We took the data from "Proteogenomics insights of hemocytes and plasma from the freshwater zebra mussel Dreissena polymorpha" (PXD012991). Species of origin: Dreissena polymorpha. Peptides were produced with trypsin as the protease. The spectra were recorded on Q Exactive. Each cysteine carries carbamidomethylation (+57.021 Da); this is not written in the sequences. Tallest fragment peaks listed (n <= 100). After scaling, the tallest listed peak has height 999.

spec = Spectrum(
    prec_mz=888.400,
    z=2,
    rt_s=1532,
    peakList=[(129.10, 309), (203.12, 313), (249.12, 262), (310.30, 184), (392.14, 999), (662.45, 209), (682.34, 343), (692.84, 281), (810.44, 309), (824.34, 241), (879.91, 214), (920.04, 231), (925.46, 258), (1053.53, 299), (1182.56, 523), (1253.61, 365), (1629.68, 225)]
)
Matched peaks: {"y5+": 682.34, "y6+ +K": 810.44, "y7+ +D": 925.46, "y8+ +Q": 1053.53, "y9+ +E": 1182.56, "y10+ +A": 1253.61, "y11++ +M": 692.84, "b3+ +FED": 392.14, "b13+": 1629.68, "y1-H2O+": 129.10, "a2+": 249.12}
Proposed peptides:
1. FEDMAEQDKSRYEK (prob. 99%)
Mods: none
From protein: HMG box domain-containing protein (DPMN_112028, A0A9D4QPJ6)
Location: 59-72
Species: Dreissena polymorpha
Neutral mass: 1774.785 Da
Order not shown by the fragments: F1-D3, S10-E13